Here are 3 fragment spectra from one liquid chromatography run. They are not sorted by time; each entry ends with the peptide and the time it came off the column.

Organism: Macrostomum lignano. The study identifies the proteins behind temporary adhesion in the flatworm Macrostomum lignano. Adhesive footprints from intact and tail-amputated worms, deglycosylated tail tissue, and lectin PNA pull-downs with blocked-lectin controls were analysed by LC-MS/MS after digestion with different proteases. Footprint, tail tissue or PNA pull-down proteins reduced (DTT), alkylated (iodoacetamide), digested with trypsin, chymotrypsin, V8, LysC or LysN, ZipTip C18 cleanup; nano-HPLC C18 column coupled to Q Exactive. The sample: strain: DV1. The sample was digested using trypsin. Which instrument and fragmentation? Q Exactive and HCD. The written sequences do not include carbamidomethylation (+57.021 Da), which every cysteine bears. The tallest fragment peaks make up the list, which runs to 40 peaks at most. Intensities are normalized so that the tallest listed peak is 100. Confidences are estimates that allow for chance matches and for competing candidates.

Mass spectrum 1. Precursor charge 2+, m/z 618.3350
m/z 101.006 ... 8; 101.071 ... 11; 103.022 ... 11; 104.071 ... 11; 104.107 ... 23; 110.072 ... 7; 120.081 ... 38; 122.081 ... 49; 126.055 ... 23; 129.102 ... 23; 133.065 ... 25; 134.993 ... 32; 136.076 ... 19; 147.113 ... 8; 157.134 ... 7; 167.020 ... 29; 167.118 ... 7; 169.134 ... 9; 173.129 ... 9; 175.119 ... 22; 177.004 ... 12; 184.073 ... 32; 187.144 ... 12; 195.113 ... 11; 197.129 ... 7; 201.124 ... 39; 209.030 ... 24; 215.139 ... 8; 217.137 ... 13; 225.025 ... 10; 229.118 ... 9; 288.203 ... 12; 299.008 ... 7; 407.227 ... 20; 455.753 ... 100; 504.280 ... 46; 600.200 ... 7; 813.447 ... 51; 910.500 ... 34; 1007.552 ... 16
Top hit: DLPPPVAEELR
Estimated confidence: 0.99
Lower-ranked matches: n/a
Fragment matches: [(455.753, "y8++"), (813.447, "y7"), (504.280, "y9++"), (201.124, "a2"), (910.500, "y8"), (175.119, "y1"), (407.227, "y7++"), (1007.552, "y9"), (288.203, "y2"), (195.113, "internal PP"), (169.134, "internal PV-CO"), (229.118, "b2"), (197.129, "internal PV"), (167.118, "internal PP-CO")]
RT: 42.5 min

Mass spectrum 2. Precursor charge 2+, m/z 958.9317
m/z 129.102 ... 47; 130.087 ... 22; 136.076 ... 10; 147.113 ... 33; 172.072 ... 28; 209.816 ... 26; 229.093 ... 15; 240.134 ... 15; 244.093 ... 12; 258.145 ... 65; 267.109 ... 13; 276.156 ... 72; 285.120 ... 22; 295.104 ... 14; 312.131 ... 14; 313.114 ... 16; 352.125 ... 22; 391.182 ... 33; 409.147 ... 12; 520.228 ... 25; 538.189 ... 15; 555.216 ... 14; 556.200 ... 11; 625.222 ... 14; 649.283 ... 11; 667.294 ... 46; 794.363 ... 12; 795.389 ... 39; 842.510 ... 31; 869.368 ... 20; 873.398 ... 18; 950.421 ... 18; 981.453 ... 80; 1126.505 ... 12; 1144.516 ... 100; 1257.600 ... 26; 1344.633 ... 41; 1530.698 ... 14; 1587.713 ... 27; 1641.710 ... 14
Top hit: GNGTGGESIYGEKFEDEK
Estimated confidence: 0.99
Lower-ranked matches: n/a
Fragment matches: [(1144.516, "y9"), (981.453, "y8"), (276.156, "y2"), (258.145, "y2-H2O"), (129.102, "y1-H2O"), (667.294, "y5"), (1344.633, "y11"), (795.389, "y6"), (391.182, "y3"), (147.113, "y1"), (172.072, "b2"), (1587.713, "y14"), (1257.600, "y10"), (520.228, "y4"), (130.087, "y1-NH3"), (950.421, "parent-NH3++"), (873.398, "y16++"), (313.114, "b4-NH3"), (229.093, "b3"), (1530.698, "y13"), (312.131, "b4-H2O"), (1641.710, "b16"), (555.216, "b7-H2O"), (794.363, "y14++"), (244.093, "internal GGE"), (1126.505, "y9-H2O"), (556.200, "b7-NH3"), (649.283, "y5-H2O"), (136.076, "immonium Y")]
RT: 30.4 min

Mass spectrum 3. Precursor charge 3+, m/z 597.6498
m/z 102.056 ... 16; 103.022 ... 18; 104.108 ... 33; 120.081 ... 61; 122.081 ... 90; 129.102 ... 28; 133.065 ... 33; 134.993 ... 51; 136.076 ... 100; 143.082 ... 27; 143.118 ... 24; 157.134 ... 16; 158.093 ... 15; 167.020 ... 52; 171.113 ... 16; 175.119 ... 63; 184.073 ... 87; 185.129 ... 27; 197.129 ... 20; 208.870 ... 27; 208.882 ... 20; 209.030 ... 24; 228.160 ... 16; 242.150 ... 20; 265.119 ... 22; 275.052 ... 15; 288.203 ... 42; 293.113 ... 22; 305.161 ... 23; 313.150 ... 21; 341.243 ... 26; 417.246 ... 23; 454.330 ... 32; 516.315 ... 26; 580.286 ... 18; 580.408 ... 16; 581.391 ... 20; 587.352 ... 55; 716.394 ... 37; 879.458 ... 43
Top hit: AAVPSGASTGIYEAVELR
Estimated confidence: 0.99
Lower-ranked matches: n/a
Fragment matches: [(136.076, "immonium Y"), (175.119, "y1"), (587.352, "y5"), (879.458, "y7"), (288.203, "y2"), (716.394, "y6"), (143.082, "b2"), (516.315, "y4"), (417.246, "y3"), (313.150, "internal PSGA"), (242.150, "b3"), (102.056, "immonium E"), (158.093, "y1-NH3")]
RT: 45.2 min